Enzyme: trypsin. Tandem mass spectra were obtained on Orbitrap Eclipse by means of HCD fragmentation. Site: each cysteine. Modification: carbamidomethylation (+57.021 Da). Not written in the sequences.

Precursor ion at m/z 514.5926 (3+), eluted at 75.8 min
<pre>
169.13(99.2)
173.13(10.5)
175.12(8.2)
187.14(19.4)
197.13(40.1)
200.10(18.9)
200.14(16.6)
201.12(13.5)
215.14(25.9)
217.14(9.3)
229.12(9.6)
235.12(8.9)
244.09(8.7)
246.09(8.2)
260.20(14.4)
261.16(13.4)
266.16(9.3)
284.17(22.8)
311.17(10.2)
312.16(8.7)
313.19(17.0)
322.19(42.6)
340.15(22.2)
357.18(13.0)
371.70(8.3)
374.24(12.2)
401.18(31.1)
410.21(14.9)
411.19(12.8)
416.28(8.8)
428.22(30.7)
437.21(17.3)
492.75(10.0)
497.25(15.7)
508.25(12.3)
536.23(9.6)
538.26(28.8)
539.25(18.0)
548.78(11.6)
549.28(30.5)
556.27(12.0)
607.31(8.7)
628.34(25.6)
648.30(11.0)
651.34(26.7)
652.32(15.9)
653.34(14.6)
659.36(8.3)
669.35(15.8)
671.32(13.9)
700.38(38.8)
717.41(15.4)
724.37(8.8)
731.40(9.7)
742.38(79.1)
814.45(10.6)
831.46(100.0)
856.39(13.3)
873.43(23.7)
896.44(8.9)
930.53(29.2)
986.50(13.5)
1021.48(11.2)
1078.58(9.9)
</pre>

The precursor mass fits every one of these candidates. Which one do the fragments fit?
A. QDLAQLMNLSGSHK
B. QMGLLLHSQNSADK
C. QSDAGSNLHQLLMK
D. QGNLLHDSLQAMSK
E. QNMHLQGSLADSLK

Choose A, QDLAQLMNLSGSHK.

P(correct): 99%
Identified fragments:
- 742.38: y7
- 428.22: b4
- 549.28: y10-NH3^2
- 538.26: b5-H2O
- 651.34: b6-H2O
- 628.34: y6
- 873.43: y8
- 284.17: y2
- 340.15: b3-NH3
- 539.25: b5-NH3
- 437.21: y8^2
- 313.19: int. LAQ
- 652.32: b6-NH3
- 669.35: b6
- 497.25: y5-H2O
- 410.21: b4-H2O
- 986.50: y9
- 856.39: y8-NH3
- 357.18: b3
- 411.19: b4-NH3
- 556.27: b5
- 548.78: y10-H2O^2
- 266.16: y2-H2O
- 896.44: b8-H2O
- 724.37: y7-H2O
- 244.09: b2
- 371.70: y7^2